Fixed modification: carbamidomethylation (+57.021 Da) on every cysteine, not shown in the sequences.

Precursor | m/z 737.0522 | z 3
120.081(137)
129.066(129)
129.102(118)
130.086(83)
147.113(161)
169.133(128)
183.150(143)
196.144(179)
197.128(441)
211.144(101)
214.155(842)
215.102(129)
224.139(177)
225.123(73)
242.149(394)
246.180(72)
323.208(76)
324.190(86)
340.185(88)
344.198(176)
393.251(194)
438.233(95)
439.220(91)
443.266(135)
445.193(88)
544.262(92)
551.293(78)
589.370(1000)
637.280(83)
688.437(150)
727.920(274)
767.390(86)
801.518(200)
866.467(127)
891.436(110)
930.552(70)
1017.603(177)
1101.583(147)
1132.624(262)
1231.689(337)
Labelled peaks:
mz,ion
197.13,b2-H2O
147.11,y1
1101.58,y11
129.10,y1-H2O
891.44,y9
130.09,y1-NH3
551.29,y11^2
Top hit: LTAPDM[+15.9949]PPVAVPLEVAEGATSK
How sure: 0.60
Alternatives: another sequence or form, 0.40
Precursor neutral mass: 2208.135 Da
Probably mixed in: QIVDSELVPVFVK, 2+, precursor 736.92. Ions: b2 242.15, y2 246.18, y3 393.25, y5 589.37, y6 688.44, y7 801.52, y9 1017.60, y10 1132.62, y11 1231.69

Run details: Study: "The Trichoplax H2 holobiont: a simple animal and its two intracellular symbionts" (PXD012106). In terms of species, the sample is from Trichoplax sp. H2. Experimental condition: material: whole animals. Protease for the digest: trypsin. Instrument and fragmentation method: Q Exactive, HCD.